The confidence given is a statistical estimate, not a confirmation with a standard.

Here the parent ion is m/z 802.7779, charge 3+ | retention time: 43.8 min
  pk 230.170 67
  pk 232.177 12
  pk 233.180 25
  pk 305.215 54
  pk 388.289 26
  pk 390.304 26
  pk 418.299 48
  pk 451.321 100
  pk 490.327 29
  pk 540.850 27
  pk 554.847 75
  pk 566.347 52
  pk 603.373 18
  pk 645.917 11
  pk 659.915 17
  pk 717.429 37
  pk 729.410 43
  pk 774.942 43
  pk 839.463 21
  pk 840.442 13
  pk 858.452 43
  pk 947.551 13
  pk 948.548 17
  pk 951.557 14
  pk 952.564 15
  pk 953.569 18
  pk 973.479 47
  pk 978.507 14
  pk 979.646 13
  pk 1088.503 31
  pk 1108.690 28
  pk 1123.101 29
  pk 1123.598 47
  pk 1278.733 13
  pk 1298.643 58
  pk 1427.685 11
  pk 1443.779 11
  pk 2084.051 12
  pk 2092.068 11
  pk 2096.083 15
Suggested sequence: (tmtpro)-IK(tmtpro)EEPLDDEYDK(tmtpro), 0.99
Mods: a TMTpro tag on the N-terminus, a TMTpro tag on K2 and a TMTpro tag on K12; Calculated mass: 2405.3148 Da; Intensity explained: 68%; Backbone bonds with an ion: 10 of 11; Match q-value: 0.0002; Observed mass: 2405.312 Da; Residues whose order the peaks leave open: K2-E3
Interpreted peaks: intact tag at 305.215, a1 at 390.304, b1 at 418.299, y1 at 451.321, b3^2+ at 490.327, b4^2+ at 554.847, y2 at 566.347, b5^2+ at 603.373, b6^2+ at 659.915, b7^2+ at 717.429, y3 at 729.410, b8^2+ at 774.942, b9^2+ at 839.463, y4-H2O at 840.442, y4 at 858.452, y5 at 973.479, b11^2+ at 978.507, b3 at 979.646, y6 at 1088.503, b4 at 1108.690, y8 at 1298.643, y9 at 1427.685

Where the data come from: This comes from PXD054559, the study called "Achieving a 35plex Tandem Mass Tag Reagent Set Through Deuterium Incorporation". The sample was sourced from Homo sapiens. The sample: material: cells. Peptides were generated by digestion with trypsin. Fragmentation mode: HCD.